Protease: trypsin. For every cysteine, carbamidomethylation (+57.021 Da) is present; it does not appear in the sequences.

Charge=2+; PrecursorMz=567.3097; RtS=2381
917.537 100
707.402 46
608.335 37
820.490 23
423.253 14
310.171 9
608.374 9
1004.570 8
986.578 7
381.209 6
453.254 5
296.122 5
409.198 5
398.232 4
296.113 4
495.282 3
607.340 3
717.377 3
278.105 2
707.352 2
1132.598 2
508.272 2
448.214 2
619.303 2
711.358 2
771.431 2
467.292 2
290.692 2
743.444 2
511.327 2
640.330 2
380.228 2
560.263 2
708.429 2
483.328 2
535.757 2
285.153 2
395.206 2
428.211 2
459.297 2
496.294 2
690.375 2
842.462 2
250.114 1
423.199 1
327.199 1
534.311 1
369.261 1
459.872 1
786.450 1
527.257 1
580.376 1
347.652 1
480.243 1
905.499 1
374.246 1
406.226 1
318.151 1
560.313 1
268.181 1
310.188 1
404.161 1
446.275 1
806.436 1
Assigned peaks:
m/z 310.171: y2 +YK
m/z 423.253: y3 +L
m/z 608.335: y5 +NA
m/z 707.402: y6 +V
m/z 820.490: y7 +L
m/z 917.537: y8 +P
m/z 1004.570: y9 +S
m/z 640.330: b6
m/z 711.358: b7 +A
m/z 406.226: y3-NH3
m/z 690.375: y6-NH3
m/z 986.578: y9-H2O
m/z 296.122: b3-H2O
m/z 409.198: b4-H2O
m/z 508.272: b5-H2O
m/z 806.436: b8-H2O
m/z 285.153: internal VNA
m/z 327.199: internal LVN
m/z 608.374: internal PLVNAL
First choice: ESPLVNALYK
How sure: firm, 99%
Elemental formula: C52H84N12O16 | Mass error: -7.0 ppm | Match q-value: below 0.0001 | Observed mass: 1132.605 Da